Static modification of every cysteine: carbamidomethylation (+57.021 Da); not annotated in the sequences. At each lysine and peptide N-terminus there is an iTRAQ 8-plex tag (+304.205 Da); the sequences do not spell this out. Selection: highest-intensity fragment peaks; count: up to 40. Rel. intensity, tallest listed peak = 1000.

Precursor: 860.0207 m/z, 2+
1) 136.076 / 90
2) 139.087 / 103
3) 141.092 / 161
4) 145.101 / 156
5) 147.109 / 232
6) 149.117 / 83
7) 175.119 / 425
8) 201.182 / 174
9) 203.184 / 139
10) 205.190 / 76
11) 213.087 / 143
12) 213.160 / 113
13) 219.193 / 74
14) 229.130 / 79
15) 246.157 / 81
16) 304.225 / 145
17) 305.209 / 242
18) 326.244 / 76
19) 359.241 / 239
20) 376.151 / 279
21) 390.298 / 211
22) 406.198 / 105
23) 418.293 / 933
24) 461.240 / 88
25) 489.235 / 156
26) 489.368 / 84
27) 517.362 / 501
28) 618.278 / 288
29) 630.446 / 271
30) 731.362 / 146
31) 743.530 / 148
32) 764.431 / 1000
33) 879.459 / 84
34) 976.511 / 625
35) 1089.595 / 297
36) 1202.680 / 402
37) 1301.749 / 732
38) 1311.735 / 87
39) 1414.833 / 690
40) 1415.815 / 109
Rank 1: IVILPDYLEIAR
Match confidence: firm
Elemental formula: C74[13C]7H135N18[15N]O21 | Calculated mass: 1718.0285 Da | Precursor mass error: -1.0 ppm | Share of listed intensity explained: 75% | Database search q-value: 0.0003 | Protein: Ubiquitin carboxyl-terminal hydrolase (USP5, A0A8C2N9C8) | Taxon: Capra hircus | Precursor neutral mass: 1718.027 Da | Stretches of unproven order: Y7-E9
Explained peaks:
ion	m/z
y1	175.119
y2	246.157
y3	359.241
y6	764.431
y7	879.459
y8	976.511
y9	1089.595
y10	1202.680
y11	1301.749
b1	418.293
b2	517.362
b3	630.446
b4	743.530
y2-NH3	229.130
a1	390.298
a2	489.368
PD internal	213.087
VI internal	213.160
VIL internal	326.244
PDY internal	376.151
YLE internal	406.198
LPDY internal	489.235
PDYLE internal	618.278
PDYLEI internal	731.362
Imm-Y	136.076

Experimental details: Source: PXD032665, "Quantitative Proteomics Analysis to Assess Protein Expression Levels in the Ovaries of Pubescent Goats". The sample comes from Capra hircus. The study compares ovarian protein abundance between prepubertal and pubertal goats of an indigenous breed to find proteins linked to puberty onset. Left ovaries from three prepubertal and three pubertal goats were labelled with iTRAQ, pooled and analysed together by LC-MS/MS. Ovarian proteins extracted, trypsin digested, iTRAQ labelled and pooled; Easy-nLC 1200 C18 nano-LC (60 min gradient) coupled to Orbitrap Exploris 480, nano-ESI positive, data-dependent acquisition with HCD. Sample details: strain: Anhui white goat; material: ovary; itraq mix: prepubertal and pubertal ovaries. Protease: trypsin.